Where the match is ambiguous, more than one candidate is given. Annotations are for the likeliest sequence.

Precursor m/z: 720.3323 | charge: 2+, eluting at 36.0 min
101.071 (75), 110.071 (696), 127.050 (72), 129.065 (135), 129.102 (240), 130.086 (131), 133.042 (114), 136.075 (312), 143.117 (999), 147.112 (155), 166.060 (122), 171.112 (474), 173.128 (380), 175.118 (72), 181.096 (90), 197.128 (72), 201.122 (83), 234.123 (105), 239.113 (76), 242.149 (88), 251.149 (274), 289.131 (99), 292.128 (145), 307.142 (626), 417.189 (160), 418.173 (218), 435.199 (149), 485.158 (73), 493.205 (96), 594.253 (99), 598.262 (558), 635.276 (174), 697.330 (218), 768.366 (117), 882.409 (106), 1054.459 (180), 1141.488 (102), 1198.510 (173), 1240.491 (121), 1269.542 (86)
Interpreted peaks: Imm-Q = 101.071 | internal AG = 129.065 | y1-H2O = 129.102 | y1-NH3 = 130.086 | Imm-C(cam) = 133.042 | Imm-Y = 136.075 | a2 = 143.117 | y1 = 147.112 | b2 = 171.112 | b3 = 242.149 | y2-H2O = 289.131 | internal YQ = 292.128 | y2 = 307.142 | y3-H2O = 417.189 | y3-NH3 = 418.173 | y3 = 435.199 | y4 = 598.262 | y12++ = 635.276 | y5 = 697.330 | y6 = 768.366 | y7 = 882.409 | y9 = 1054.459 | y10 = 1141.488 | y11 = 1198.510 | y12 = 1269.542
Peptide call: GIAGSGDNAVYQC(+57.02)K - 99%
Formula: C59H94N18O22S
Monoisotopic mass: 1438.6511 Da
Share of listed intensity explained: 71%
Backbone bonds with an ion: 11 of 13
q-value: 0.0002
Order not fixed by the main ion series: G1-I2, G6-D7

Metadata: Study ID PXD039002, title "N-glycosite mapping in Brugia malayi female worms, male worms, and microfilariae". The sample was obtained from Brugia malayi. Sample details: material: microfilariae; time: microfilariae; treatment: PNGase F deglycosylation in 18O water; extract: total tryptic peptides (no enrichment). Protease: trypsin. The spectra come from Q Exactive, and fragmentation was by HCD.